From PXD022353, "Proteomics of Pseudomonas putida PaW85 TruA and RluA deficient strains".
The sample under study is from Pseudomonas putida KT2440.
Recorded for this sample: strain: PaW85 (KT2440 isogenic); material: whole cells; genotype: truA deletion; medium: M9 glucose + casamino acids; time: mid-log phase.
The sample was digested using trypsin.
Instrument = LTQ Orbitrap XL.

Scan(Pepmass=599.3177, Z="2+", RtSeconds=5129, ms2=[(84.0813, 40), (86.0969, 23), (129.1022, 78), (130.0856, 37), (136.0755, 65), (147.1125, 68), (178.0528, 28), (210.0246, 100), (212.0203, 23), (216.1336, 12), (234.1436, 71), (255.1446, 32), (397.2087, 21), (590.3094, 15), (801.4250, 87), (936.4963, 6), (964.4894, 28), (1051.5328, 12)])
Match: LRTLMGEYSK (confidence 90%)
PTMs: none | Chemical formula: C52H88N14O16S | Calculated monoisotopic mass: 1196.6223 Da | Mass error: -1.2 ppm | Share of listed intensity explained: 75% | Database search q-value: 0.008 | From protein: Transcriptional regulator MvaT, P16 subunit (PP_1366, Q88N50) | Location: 40-49 | Taxon: Pseudomonas putida
Ion assignments:
84.0813	imm. K-NH3
86.0969	imm. L/I
129.1022	y1-H2O
130.0856	y1-NH3
136.0755	imm. Y
147.1125	y1
216.1336	y2-H2O
234.1436	y2
397.2087	y3
590.3094	parent-H2O++
801.4250	b7
936.4963	a8
964.4894	b8
1051.5328	b9